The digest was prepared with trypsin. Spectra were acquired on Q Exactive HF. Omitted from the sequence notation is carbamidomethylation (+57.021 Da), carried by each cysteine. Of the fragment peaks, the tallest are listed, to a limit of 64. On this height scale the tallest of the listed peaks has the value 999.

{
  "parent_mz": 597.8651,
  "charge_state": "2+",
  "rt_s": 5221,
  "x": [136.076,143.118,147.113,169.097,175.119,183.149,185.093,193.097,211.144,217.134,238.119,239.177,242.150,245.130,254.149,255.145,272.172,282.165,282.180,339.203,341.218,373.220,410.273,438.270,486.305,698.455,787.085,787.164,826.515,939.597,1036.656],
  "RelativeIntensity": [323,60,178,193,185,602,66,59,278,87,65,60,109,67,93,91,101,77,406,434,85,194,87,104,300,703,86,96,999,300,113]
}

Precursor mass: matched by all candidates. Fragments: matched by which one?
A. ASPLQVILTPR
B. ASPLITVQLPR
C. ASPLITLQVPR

The answer is A, ASPLQVILTPR. Matched b and y ions per candidate: 8 for A, 5 for B and 5 for C.

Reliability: 99%
Fragment matches:
175.119 y(1)
183.149 internal PL-CO
185.093 internal SP
211.144 internal PL
238.119 b(3)-H2O
242.150 internal LQ
255.145 y(2)-NH3
272.172 y(2)
339.203 internal PLQ
341.218 y(6)-NH3++
373.220 y(3)
438.270 internal PLQV
486.305 y(4)
698.455 y(6)
826.515 y(7)
939.597 y(8)
1036.656 y(9)